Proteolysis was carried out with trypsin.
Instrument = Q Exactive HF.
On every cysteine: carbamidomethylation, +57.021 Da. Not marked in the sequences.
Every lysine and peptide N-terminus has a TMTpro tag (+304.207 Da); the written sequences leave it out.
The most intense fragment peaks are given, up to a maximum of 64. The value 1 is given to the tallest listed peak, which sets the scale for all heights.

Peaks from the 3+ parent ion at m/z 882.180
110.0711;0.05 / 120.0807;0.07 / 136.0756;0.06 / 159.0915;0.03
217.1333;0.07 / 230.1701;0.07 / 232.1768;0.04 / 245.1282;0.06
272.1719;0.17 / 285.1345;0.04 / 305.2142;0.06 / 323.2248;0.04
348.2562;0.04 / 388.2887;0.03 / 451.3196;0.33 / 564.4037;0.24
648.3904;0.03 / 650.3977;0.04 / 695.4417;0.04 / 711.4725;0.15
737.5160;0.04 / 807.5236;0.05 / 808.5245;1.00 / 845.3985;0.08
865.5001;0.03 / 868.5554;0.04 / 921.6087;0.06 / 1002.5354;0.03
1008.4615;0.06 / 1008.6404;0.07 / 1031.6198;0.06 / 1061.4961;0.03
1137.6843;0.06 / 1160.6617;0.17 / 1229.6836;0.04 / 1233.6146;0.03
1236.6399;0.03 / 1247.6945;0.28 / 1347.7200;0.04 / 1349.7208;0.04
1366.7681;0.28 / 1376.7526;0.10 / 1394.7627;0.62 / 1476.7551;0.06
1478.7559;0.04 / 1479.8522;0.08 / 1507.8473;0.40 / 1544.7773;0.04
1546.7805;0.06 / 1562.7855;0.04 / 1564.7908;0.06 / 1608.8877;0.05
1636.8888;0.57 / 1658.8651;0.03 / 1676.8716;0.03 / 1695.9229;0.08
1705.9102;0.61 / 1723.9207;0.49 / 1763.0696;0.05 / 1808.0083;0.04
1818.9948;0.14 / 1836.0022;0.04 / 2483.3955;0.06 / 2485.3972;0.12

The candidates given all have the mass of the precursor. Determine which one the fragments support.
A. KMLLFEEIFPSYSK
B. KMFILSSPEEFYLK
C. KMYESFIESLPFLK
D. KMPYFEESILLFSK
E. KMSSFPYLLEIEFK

Option C. Matched ions (b and y): 3 for A, 5 for B, 16 for C, 3 for D and 3 for E.

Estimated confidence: 99%
Labelled peaks: {"y4": 808.5245, "b6": 1394.7627, "b9-H2O": 1705.9102, "b8": 1636.8888, "b9": 1723.9207, "b7": 1507.8473, "y1": 451.3196, "b5": 1247.6945, "a6": 1366.7681, "y2": 564.4037, "b4": 1160.6617, "y3": 711.4725, "b10-H2O": 1818.9948, "b6-H2O": 1376.7526, "a9": 1695.9229, "a7": 1479.8522, "y6": 1008.6404, "PF-CO internal": 217.1333, "imm. F": 120.0807, "PF internal": 245.1282, "b3": 1031.6198, "cleaved tag": 305.2142, "y5": 921.6087, "imm. Y": 136.0756, "y7": 1137.6843, "a8": 1608.8877, "b2": 868.5554, "b5-H2O": 1229.6836, "b1": 737.5160}